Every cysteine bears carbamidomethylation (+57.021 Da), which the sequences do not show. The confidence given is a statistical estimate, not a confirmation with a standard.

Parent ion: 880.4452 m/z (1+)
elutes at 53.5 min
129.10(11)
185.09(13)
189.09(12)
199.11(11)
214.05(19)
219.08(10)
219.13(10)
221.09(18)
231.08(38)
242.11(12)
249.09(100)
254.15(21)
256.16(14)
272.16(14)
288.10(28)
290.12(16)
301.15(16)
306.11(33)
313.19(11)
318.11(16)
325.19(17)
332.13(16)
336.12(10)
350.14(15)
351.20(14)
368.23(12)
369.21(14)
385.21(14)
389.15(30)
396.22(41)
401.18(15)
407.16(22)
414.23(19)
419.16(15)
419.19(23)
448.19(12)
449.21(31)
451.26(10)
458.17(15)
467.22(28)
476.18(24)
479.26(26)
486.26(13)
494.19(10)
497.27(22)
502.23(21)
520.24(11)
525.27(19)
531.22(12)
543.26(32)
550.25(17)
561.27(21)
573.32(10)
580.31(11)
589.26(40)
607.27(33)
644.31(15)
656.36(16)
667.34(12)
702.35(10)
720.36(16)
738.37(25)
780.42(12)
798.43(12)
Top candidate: AALGTM(ox)TSL, 0.99
PTMs: oxidation on M6 | Molecular formula: C36H65N9O14S | Calculated mass: 879.4372 Da | Error: +0.9 ppm | Matched intensity: 43% | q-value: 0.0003 | Protein: ATP-binding cassette sub-family G member 1 (ABCG1, P45844) | Order not shown by the fragments: S8-L9
Annotation:
129.10(11) n/a
185.09(13) n/a
189.09(12) n/a
199.11(11) n/a
214.05(19) n/a
219.08(10) n/a
219.13(10) y(2)
221.09(18) n/a
231.08(38) n/a
242.11(12) n/a
249.09(100) n/a
254.15(21) int(LGT-H2O)
256.16(14) b(3)
272.16(14) int(LGT)
288.10(28) int(GTM(ox)-H2O)
290.12(16) n/a
301.15(16) n/a
306.11(33) int(GTM(ox))
313.19(11) b(4)
318.11(16) int(M(ox)TS-H2O)
325.19(17) n/a
332.13(16) int(TM(ox)T-H2O)
336.12(10) int(M(ox)TS)
350.14(15) int(TM(ox)T)
351.20(14) n/a
368.23(12) n/a
369.21(14) n/a
385.21(14) n/a
389.15(30) n/a
396.22(41) b(5)-H2O
401.18(15) n/a
407.16(22) int(GTM(ox)T)
414.23(19) b(5)
419.16(15) n/a
419.19(23) int(LGTM(ox))
448.19(12) n/a
449.21(31) y(4)-H2O
451.26(10) n/a
458.17(15) n/a
467.22(28) y(4)
476.18(24) n/a
479.26(26) n/a
486.26(13) n/a
494.19(10) n/a
497.27(22) b(6)-CH4SO
502.23(21) n/a
520.24(11) n/a
525.27(19) n/a
531.22(12) n/a
543.26(32) b(6)-H2O
550.25(17) y(5)-H2O
561.27(21) b(6)
573.32(10) n/a
580.31(11) n/a
589.26(40) n/a
607.27(33) y(6)-H2O
644.31(15) b(7)-H2O
656.36(16) n/a
667.34(12) n/a
702.35(10) n/a
720.36(16) y(7)-H2O
738.37(25) y(7)
780.42(12) n/a
798.43(12) n/a

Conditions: Recorded for this sample: organism: Homo sapiens infected with Mycobacterium bovis BCG; strain: THP-1; material: macrophage-like cells (PMA-differentiated); treatment: infection with BCG-GFP; extract: HLA class I-bound peptides (W6/32 immunoprecipitation); fraction: pooled odd HPLC fractions. The analysis was done without digesting the sample with a protease. MS used: Orbitrap Fusion Lumos.